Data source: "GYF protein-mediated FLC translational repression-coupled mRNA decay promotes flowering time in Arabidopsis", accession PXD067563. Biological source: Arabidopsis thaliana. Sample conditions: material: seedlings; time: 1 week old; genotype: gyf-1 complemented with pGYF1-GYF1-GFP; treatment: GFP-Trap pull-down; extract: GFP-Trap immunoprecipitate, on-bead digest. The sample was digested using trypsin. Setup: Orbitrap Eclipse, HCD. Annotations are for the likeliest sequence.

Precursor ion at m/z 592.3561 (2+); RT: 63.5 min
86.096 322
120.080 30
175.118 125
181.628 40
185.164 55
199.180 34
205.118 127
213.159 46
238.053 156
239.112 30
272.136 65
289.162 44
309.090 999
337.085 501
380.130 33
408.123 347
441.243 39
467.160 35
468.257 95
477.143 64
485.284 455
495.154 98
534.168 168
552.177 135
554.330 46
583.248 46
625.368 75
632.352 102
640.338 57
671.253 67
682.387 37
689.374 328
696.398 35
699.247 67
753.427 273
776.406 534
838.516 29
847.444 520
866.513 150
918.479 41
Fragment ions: imm(L/I) = 86.10, y2 = 205.12, b6 = 554.33, b7 = 625.37, b8 = 696.40, b9 = 753.43, a10 = 838.52, b10 = 866.51
Peptide: IAIQAGAAGIIVS
Confidence in the match: probable
Next best: nothing close
PTMs: none; Theoretical neutral mass: 1182.6972 Da; Share of listed intensity explained: 16%; Bonds covered: 6 of 12; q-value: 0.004; Cleavage: one end was not made by the enzyme; Order taken from the database: I1-G6, V12-S13